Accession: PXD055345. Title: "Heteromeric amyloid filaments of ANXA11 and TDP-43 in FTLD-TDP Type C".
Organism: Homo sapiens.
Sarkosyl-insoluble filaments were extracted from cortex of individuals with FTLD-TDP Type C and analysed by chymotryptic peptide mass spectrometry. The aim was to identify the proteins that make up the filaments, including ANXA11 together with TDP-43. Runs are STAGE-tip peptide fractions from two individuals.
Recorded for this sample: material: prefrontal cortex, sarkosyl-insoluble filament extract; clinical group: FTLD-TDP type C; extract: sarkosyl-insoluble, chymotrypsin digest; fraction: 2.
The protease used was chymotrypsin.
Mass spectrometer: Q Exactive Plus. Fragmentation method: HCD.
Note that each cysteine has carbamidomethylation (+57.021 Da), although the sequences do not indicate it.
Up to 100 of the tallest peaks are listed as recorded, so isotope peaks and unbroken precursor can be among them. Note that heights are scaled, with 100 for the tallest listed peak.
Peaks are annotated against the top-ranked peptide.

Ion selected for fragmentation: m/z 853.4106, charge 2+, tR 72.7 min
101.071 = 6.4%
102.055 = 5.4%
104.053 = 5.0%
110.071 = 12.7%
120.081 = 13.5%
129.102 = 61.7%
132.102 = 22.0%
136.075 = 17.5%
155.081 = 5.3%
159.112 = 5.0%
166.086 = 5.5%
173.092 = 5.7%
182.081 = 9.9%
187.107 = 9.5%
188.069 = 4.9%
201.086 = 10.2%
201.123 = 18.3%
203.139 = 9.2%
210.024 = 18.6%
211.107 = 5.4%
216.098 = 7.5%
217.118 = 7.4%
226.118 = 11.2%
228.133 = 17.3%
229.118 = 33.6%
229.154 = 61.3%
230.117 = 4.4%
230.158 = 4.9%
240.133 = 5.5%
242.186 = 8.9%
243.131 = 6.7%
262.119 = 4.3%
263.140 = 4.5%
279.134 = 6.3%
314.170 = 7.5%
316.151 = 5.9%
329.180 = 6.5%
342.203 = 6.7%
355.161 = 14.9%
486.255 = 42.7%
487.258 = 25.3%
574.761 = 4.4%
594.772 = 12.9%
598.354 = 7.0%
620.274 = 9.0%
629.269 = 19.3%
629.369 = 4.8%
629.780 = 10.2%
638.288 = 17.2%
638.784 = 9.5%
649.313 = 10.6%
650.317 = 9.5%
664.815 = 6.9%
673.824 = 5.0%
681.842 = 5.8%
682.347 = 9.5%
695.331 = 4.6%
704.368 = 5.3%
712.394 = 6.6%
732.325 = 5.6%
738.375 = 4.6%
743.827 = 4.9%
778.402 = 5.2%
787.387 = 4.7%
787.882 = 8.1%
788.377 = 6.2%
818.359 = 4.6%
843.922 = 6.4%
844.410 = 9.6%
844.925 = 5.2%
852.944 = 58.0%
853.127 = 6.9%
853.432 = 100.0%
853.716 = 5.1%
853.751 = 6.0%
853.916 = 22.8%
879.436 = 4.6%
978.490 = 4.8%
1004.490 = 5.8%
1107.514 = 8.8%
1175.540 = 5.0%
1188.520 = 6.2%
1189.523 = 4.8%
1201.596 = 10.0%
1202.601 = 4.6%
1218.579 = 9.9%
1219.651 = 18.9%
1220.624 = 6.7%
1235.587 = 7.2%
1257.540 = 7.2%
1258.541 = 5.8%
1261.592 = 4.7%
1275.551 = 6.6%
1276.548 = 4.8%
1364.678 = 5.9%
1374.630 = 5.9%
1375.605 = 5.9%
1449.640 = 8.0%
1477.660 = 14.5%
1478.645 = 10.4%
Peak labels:
mz,ion
102.055,imm E
132.102,y1
203.139,y2
211.107,b2-NH3
228.133,b2
314.170,y3-H2O
329.180,b3
594.772,b11++
629.269,b12-H2O++
629.780,b12-NH3++
638.288,b12++
638.784,b12++ iso1
743.827,b14-NH3++
844.410,precursor-H2O++
1188.520,b11
1189.523,b11 iso1
1257.540,b12-H2O
1258.541,b12-H2O iso1
1275.551,b12
1276.548,b12 iso1
1374.630,b13
ID: LNTEDKGDSLDSVEAL
Reliability: 99%
Also possible: none
PTMs: none
Molecular formula: C70H116N18O31
Share of listed intensity explained: 17%
From protein: Spectrin alpha chain, non-erythrocytic 1 (SPTAN1, Q13813)
Residues whose order the peaks leave open: L1-N2, E4-D11